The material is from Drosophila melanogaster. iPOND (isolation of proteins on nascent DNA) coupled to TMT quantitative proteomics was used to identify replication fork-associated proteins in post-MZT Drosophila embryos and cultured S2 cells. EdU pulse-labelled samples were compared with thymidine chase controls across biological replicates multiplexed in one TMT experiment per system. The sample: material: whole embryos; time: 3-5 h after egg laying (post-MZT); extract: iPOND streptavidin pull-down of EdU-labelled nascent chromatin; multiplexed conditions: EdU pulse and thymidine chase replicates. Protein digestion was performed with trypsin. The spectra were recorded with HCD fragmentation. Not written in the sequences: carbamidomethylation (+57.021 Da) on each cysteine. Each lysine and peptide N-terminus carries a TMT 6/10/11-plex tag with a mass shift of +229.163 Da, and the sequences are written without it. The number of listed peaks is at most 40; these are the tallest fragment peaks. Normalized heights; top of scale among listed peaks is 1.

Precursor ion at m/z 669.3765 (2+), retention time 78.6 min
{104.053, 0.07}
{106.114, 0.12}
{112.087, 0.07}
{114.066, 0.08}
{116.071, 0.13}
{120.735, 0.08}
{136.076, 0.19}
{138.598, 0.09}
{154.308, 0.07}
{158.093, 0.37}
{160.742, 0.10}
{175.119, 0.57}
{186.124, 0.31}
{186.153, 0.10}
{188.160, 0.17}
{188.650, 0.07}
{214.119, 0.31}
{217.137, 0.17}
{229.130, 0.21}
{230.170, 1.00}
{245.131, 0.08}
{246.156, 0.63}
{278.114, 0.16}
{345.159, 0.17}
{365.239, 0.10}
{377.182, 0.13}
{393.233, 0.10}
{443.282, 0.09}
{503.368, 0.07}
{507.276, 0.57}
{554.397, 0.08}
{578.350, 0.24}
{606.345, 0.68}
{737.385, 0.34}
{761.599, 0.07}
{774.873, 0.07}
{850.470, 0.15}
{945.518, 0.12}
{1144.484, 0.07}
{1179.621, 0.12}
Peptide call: YNVMILEAR
Certainty: 99%
Formula: C57[13C]4H101N14[15N]O16S
Monoisotopic mass: 1336.7376 Da
Precursor error: +0.6 ppm
Organism: Drosophila melanogaster
Fragment annotation:
ion	m/z
M immonium	104.053
R-NH3 immonium	112.087
Y immonium	136.076
y1-NH3	158.093
y1	175.119
int(NV-CO)	186.124
int(NV)	214.119
int(MI-CO)	217.137
y2-NH3	229.130
intact tag	230.170
int(MI)	245.131
y2	246.156
int(NVM)	345.159
a1	365.239
b1	393.233
b2	507.276
a3	578.350
b3	606.345
b4	737.385
b5	850.470
y8	945.518